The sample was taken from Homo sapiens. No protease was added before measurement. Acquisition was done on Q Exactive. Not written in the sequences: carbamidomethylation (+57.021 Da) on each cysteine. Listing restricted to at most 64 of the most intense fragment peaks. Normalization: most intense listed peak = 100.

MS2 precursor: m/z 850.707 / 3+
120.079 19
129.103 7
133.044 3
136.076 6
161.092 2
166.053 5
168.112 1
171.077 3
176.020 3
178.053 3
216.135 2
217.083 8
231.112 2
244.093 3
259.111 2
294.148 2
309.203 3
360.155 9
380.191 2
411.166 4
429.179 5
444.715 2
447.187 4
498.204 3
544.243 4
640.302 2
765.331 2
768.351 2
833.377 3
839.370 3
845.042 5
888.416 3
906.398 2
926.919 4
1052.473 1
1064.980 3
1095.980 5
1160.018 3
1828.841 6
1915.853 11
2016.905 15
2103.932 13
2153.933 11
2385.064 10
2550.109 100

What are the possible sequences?
#1 [Gln->pyro-Glu]-QFTSSTSYNRGDSTFESKSYKM[Oxidation] (confidence 0.99)

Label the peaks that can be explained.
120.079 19 F immonium
129.103 7 n/a
133.044 3 n/a
136.076 6 Y immonium
161.092 2 n/a
166.053 5 y1
168.112 1 n/a
171.077 3 n/a
176.020 3 n/a
178.053 3 n/a
216.135 2 int SK
217.083 8 int ES
231.112 2 a2
244.093 3 n/a
259.111 2 b2
294.148 2 y2
309.203 3 n/a
360.155 9 b3
380.191 2 y6++
411.166 4 n/a
429.179 5 b4-H2O
444.715 2 y7++
447.187 4 b4
498.204 3 n/a
544.243 4 y4
640.302 2 n/a
765.331 2 n/a
768.351 2 n/a
833.377 3 y14++
839.370 3 n/a
845.042 5 precursor-NH3+++
888.416 3 y7
906.398 2 y15-NH3++
926.919 4 n/a
1052.473 1 y18++
1064.980 3 n/a
1095.980 5 y19++
1160.018 3 n/a
1828.841 6 y15
1915.853 11 y16
2016.905 15 y17
2103.932 13 y18
2153.933 11 n/a
2385.064 10 b21
2550.109 100 precursor

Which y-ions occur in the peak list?
y1, y2, y4, y6, y7, y14, y15, y16, y17, y18 and y19.